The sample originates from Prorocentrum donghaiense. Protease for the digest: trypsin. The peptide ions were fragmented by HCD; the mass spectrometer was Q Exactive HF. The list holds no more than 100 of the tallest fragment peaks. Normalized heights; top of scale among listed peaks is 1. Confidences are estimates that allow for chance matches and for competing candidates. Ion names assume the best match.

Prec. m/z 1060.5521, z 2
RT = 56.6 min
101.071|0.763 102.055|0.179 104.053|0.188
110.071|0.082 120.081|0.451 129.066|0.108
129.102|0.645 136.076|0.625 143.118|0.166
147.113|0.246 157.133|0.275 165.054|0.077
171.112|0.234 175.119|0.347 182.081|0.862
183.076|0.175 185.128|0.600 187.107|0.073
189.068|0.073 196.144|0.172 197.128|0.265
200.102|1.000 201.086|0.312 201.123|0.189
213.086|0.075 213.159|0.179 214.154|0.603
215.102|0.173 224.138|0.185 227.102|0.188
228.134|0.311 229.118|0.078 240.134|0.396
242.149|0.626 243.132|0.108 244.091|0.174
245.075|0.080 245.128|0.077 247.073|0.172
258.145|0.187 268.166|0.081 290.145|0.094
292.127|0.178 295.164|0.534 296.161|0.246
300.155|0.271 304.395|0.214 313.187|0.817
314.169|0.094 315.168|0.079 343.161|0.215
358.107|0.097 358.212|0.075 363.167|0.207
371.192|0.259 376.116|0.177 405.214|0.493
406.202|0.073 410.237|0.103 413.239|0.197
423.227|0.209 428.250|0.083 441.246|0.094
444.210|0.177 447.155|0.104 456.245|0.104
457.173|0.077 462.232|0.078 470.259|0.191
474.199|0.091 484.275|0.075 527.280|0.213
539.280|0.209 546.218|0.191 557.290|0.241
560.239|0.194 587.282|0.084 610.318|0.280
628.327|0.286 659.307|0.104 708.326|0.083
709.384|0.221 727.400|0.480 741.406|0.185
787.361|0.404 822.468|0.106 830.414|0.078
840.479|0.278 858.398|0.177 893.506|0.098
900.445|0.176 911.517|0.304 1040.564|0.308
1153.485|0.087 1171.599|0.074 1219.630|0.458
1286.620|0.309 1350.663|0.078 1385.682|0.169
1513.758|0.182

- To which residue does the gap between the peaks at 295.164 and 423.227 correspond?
  Delta = 128.063; match: glutamine (Q) (residue mass 128.059).

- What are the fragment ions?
  101.071 = imm(Q); 102.055 = a1; 104.053 = imm(M); 136.076 = imm(Y); 182.081 = y1; 240.134 = b2-H2O; 258.145 = b2; 295.164 = y2; 296.161 = internal-LEA-H2O; 300.155 = internal-GLE; 313.187 = internal-QLA; 314.169 = internal-LEA; 315.168 = b3; 343.161 = internal-DVQ; 358.107 = internal-EMD-H2O; 371.192 = internal-GLEA; 376.116 = internal-EMD; 405.214 = y3-H2O; 406.202 = y3-NH3; 410.237 = b4-H2O; 413.239 = internal-LEAV; 423.227 = y3; 428.250 = b4; 441.246 = internal-QLAQ; 447.155 = internal-AEMD; 456.245 = internal-DVQL; 474.199 = internal-MDVQ; 539.280 = b5-H2O; 557.290 = b5; 610.318 = b6-H2O; 628.327 = b6; 709.384 = b7-H2O; 727.400 = b7; 822.468 = b8-H2O; 840.479 = b8; 893.506 = b9-H2O; 911.517 = b9; 1040.564 = b10; 1171.599 = b11; 1286.620 = b12; 1385.682 = b13; 1513.758 = b14

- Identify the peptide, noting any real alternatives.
  - EKGLEAVLAEMDVQLAQIY 0.99

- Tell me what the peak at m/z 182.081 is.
  The peak at m/z 182.081 is assigned to y1, which represents the last residue (Y), charge 1+.

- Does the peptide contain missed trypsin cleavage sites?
  Yes, 1; the enzyme did not cut after K2.